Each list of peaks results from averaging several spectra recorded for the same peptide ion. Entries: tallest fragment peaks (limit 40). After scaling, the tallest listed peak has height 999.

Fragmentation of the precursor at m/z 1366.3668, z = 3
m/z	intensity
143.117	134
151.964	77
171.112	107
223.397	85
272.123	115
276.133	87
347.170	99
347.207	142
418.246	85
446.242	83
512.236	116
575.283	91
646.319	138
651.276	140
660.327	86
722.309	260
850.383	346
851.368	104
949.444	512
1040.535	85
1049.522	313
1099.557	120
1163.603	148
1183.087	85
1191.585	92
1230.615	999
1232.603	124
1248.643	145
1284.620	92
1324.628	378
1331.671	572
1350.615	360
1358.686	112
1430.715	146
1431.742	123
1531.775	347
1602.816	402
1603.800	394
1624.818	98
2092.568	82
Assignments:
143.117,a2
171.112,b2
272.123,internal-AEA
276.133,internal-GFA
418.246,a5
446.242,b5
512.236,internal-PEDAV
575.283,b6
646.319,b7
651.276,y5
722.309,y6
850.383,y7
949.444,y8
1040.535,b20-18^2+
1049.522,b20^2+
1183.087,b23-17^2+
1191.585,b23^2+
1230.615,b12
1248.643,y24-17^2+
1331.671,y12
1358.686,b13
1430.715,y13
1431.742,y13 M+1
1531.775,y14
1602.816,y15
1603.800,y30-18^2+
Leading candidate: AVGFAEALNNKDKPEDAVLDVQGIATVTPAIVQAC(cam)TQDK
P(correct): 0.90
Calculated monoisotopic mass: 4096.0787 Da
Intensity explained: 75%
Protein: Acid stress chaperone HdeA (hdeA, P0AES9)
Protein positions: 53-91
Residues the ladder does not order: A1-V2, G3-A5, L8-D12, P14-D20, V21-G23, T28-I31, C35-K39

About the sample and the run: The sample was obtained from Escherichia coli. Precursor fragmentation: HCD.